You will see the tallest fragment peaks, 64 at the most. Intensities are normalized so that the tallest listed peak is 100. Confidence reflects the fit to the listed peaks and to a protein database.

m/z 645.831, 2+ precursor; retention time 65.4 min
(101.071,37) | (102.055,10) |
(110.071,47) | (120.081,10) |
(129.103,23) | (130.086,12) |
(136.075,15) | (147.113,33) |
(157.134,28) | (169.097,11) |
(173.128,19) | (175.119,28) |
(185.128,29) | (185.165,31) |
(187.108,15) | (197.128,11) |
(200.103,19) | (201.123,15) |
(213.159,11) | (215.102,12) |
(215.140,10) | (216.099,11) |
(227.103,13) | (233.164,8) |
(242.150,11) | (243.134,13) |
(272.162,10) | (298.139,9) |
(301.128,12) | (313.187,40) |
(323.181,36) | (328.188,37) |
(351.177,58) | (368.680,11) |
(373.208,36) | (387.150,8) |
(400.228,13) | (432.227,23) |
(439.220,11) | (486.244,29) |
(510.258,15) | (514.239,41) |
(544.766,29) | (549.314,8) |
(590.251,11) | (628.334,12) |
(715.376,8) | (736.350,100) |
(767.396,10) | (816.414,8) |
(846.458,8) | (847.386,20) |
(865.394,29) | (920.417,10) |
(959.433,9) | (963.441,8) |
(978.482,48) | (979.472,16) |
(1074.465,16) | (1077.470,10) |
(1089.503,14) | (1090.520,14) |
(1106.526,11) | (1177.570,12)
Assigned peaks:
101.071 → immonium Q
102.055 → immonium E
129.103 → y1-18
130.086 → y1-17
136.075 → immonium Y
147.113 → y1
157.134 → a2
185.128 → b2
298.139 → int(PEA)
313.187 → b3
368.680 → y6^2
439.220 → y3
510.258 → y4
544.766 → y9-18^2
736.350 → y6
847.386 → y7-18
865.394 → y7
978.482 → y8
1089.503 → y9-17
1106.526 → y9
1177.570 → y10
Matches: {"IAQLEPEAYEK": "99%"}
Modifications: none
Formula: C58H91N13O20
Monoisotopic mass: 1289.6503 Da
Bonds covered: 8 of 10
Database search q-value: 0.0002
Measured neutral mass: 1289.647 Da
Order not shown by the fragments: P6-E7, Y9-E10

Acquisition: Proteins were proteolysed with trypsin. MS/MS fragmentation: HCD.